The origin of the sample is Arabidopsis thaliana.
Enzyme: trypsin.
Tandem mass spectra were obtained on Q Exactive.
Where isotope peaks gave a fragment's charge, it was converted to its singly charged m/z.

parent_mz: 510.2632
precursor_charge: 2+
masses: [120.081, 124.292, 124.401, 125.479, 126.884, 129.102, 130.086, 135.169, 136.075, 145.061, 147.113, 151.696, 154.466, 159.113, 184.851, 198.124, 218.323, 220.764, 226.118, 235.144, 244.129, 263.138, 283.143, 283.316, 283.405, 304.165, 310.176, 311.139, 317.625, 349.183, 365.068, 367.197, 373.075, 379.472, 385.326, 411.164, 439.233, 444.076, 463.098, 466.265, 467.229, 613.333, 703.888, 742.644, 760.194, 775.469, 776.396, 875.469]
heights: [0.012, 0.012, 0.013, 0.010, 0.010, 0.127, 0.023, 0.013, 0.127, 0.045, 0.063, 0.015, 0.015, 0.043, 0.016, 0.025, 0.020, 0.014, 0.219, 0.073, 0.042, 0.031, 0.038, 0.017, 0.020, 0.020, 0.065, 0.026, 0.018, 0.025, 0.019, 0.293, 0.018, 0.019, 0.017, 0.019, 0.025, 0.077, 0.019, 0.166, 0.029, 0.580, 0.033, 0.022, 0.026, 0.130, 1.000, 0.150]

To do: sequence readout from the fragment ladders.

Neutral precursor mass: 1018.512 Da, from m/z 510.2632 at charge 2+.

We read the y series from the C-terminus, starting from water plus a proton (19.018):
y1 147.113: +128.095 = K
y2 310.176: +163.063 = Y
y3 367.197: +57.021 = G
y4 466.265: +99.068 = V
y5 613.333: +147.068 = F
y6 776.396: +163.063 = Y
y7 875.469: +99.073 = V
Remaining mass between the last y ion and MH+: 144.05 = possibly G + S (order not shown)

b ladder, read from the N-terminal end, beginning with a proton (1.007):
b2 145.061: +144.054 = possibly G + S (order not shown)
b3 244.129: +99.068 = V

These steps get as far as (144.054 Da)VYFVGYK, leaving the gaps open.

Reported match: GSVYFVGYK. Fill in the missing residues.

- GS: calculated 144.053, observed 144.054
Total: 1018.512 Da calculated, 1018.512 Da from the precursor.

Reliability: 99%
Peaks accounted for:
776.396 y6
613.333 y5
367.197 y3
226.118 b3-H2O
466.265 y4
875.469 y7
129.102 y1-H2O
136.075 Y immonium
235.144 internal VY-CO
310.176 y2
147.113 y1
145.061 b2
244.129 b3
283.143 internal YF-CO
263.138 internal VY
467.229 internal YFVG
311.139 internal YF
130.086 y1-NH3
304.165 internal FVG
120.081 F immonium